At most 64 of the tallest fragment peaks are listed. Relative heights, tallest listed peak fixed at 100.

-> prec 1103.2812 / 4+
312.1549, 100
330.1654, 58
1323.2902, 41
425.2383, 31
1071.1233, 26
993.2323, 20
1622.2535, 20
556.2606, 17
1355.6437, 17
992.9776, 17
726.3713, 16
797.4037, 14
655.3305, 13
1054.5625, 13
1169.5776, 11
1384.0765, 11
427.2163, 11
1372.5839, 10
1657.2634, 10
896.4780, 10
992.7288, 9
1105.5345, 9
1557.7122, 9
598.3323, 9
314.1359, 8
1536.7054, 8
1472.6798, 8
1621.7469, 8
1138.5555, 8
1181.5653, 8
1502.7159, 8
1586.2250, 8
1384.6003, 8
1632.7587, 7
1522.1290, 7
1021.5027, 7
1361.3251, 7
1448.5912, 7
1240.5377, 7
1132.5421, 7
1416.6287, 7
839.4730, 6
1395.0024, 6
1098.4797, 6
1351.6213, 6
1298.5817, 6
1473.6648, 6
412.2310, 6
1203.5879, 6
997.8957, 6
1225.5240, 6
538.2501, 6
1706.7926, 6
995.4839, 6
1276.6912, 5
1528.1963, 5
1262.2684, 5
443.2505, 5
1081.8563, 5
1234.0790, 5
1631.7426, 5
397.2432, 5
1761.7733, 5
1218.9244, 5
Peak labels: 412.23 = y3; 598.33 = y5; 839.47 = y7; 1054.56 = y9; 1169.58 = y10; 1355.64 = y12; 1502.72 = y13; 1631.74 = y14; 1351.62 = y23++; 1472.68 = y25++; 1536.71 = y26++; 1586.23 = y27++; 1621.75 = y28++; 1657.26 = y29++; 1706.79 = y30++; 1218.92 = y32+++; 1323.29 = y35+++; 330.17 = b3; 443.25 = b4; 1528.20 = y26-NH3++; 312.15 = b3-H2O; 425.24 = b4-H2O; 314.14 = int(PSE); 427.22 = int(LPSE); 556.26 = int(PSELE); 655.33 = int(PSELEV); 1622.25 = y28++ isotope; 1632.76 = y14 isotope
Possible sequences:
1. DITLPSELEVAAVQIENKENEQAQEEFGEDSQLQSVQHK: probable
Modified residues: none
Elemental formula: C187H297N51O72
Calculated mass: 4409.1147 Da
Mass error: -4.3 ppm
Neutral mass: 4409.096 Da
Order taken from the database: D1-T3, P5-E7, L8-E9, I15-E16, N17-E25, G28-E29, S31-Q32, L33-Q34, S35-V36, Q37-K39

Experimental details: The biological material was derived from Cricetulus griseus. The sample: strain: CHO-K1 (monoclonal antibody producing); material: cells; medium: SFM-II; treatment: 37 °C (no shift). Proteins were proteolysed with trypsin. The measurements used Orbitrap Eclipse as the mass spectrometer and HCD for fragmentation.